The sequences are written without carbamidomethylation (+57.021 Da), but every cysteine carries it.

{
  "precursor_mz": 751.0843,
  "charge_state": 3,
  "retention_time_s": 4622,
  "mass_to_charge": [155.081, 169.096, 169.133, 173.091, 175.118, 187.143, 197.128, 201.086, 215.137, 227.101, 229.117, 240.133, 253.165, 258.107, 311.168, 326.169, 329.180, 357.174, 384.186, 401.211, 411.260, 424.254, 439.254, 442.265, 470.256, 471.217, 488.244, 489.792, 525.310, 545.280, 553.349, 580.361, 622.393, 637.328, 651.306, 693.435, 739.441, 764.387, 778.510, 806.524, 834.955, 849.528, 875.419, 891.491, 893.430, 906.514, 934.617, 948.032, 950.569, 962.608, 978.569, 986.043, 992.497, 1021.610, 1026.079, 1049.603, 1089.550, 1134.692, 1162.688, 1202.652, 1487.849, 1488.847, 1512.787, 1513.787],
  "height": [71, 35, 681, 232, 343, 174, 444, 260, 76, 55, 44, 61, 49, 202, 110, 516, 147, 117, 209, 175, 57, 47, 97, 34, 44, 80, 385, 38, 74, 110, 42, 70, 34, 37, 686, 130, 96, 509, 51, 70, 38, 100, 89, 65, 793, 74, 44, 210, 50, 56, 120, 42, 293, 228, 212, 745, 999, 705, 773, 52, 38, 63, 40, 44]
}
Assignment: AEGVLIRPAAALPVEIYSPER
P(correct): 99%
Mods: none
Chemical formula: C102H167N27O30
From protein: SpoVT-AbrB domain-containing protein (NITMOv2_3142, A0A0K2GF10)
Protein positions: 38-58
Species: Nitrospira moscoviensis
Peak annotations:
175.118	y(1)
401.211	y(3)
488.244	y(4)
651.306	y(5)
764.387	y(6)
893.430	y(7)
992.497	y(8)
1089.550	y(9)
545.280	y(9)^2
1512.787	y(14)
834.955	y(15)^2
891.491	y(16)^2
948.032	y(17)^2
1026.079	y(19)^2
201.086	b(2)
258.107	b(3)
357.174	b(4)
470.256	b(5)
739.441	b(7)
978.569	b(10)
489.792	b(10)^2
1049.603	b(11)
525.310	b(11)^2
1162.688	b(12)
1487.849	b(15)
384.186	y(3)-NH3
471.217	y(4)-NH3
875.419	y(7)-H2O
173.091	a(2)
329.180	a(4)
442.265	a(5)
950.569	a(10)
1021.610	a(11)
1134.692	a(12)
169.096	internal PA
169.133	internal PV-CO
197.128	internal PV
227.101	internal PE
229.117	internal VE
240.133	internal PAA
311.168	internal PAAA
326.169	internal PVE
424.254	internal PAAAL
439.254	internal LPVE
1488.847	b(15)+i
1513.787	y(14)+i

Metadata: The sample material stems from Nitrospira moscoviensis. Soluble proteins: bead/sonication lysis, TCA precipitation, urea, DTT/IAM, trypsin, high pH RP fractionation (8 fractions). Membranes: French press, ultracentrifugation, DDM solubilisation, LysC/trypsin/chymotrypsin digests, Oasis HLB. Nano-LC DDA on Q Exactive Plus, duplicate injections. The sample: run type: fraction series; strain: M-1; genome: NZ_CP011801.1; material: cells; medium: NOB mineral salts medium with nitrite; setting: membrane bioreactor, steady state; extract: soluble protein fraction, high pH reversed-phase fractionated; fraction: high pH fraction 6. The digest was prepared with trypsin.